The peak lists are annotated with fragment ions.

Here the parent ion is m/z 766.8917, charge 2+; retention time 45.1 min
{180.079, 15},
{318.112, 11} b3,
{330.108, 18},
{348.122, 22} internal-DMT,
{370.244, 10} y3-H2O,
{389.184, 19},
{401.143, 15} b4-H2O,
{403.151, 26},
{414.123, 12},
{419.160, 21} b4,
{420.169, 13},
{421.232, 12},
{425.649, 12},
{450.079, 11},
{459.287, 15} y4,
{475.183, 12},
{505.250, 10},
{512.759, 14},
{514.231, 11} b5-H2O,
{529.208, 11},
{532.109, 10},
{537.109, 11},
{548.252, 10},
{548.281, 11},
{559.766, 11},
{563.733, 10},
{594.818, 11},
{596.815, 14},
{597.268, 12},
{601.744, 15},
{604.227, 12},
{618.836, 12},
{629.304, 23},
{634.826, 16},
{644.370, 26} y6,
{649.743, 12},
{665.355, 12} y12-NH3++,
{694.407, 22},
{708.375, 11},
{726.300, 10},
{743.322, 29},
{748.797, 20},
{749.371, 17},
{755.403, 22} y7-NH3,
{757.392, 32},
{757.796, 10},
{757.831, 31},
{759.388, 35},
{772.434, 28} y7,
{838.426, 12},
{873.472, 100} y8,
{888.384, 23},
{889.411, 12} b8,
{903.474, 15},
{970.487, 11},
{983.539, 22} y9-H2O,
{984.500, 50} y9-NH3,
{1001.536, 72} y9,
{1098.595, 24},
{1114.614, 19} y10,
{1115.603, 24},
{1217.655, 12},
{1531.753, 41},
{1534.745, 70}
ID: ADMTLQTQGQAQLK
Probability correct: 0.99
Molecular formula: C63H109N19O23S
Monoisotopic mass: 1531.7664 Da
Precursor mass error: +1.6 ppm
Intensity explained: 36%
From protein: Complement C1q-like protein 4 (LOC116036155, A0A8C9XFM9)

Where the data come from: Proteins were proteolysed with trypsin. The data come from timsTOF Pro.